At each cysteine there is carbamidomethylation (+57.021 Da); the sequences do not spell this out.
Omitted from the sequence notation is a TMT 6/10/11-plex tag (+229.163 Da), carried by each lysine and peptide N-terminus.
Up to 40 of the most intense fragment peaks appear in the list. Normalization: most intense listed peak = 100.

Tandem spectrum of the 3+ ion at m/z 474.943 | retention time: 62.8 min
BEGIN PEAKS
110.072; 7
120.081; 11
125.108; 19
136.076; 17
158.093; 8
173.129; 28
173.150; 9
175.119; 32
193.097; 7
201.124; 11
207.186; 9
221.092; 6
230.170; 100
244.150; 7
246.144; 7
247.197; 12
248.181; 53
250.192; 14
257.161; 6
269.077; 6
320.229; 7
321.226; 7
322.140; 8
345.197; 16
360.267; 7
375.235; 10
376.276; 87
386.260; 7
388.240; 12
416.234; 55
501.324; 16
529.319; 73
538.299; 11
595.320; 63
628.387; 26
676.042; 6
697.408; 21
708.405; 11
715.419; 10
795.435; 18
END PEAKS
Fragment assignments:
175.119 → y1 +R
375.235 → y3 +TV
538.299 → y4 +Y
595.320 → y5 +G
708.405 → y6 +L
795.435 → y7 +S
345.197 → b1 +D
416.234 → b2 +A
529.319 → b3 +L
628.387 → b4 +V
715.419 → b5 +S
158.093 → y1-17
257.161 → y2-17
697.408 → b5-18
388.240 → a2
501.324 → a3
173.129 → internal-SL-28
193.097 → internal-GY-28
201.124 → internal-SL
221.092 → internal-GY
322.140 → internal-GYT
136.076 → Y immonium
230.170 → tag ion
Suggested sequence: DALVSLGYTVR (99%)
Molecular formula: C61[13C]4H108N15[15N]O19
Theoretical neutral mass: 1421.8081 Da
Cleavages seen: 9 of 10
Source protein: Low amplitude and bright protein LabA (labA, Q31LZ8)
Location: 65-75
Organism: Synechococcus elongatus
Observed mass: 1421.807 Da

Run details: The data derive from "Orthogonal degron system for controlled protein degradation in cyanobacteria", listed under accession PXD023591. The sample was sourced from Synechococcus elongatus PCC 7942 = FACHB-805. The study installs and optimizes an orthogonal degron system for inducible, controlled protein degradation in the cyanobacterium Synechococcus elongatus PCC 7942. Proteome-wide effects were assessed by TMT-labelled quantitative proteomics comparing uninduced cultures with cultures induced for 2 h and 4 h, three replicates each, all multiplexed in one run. Recorded for this sample: strain: PCC 7942; method: TMT labelling, nanoLC-MS/MS Q Exactive HF-X, HCD DDA; mixed conditions: uninduced, 2 h induced, 4 h induced degron system (3 replicates each). Cleaved with trypsin.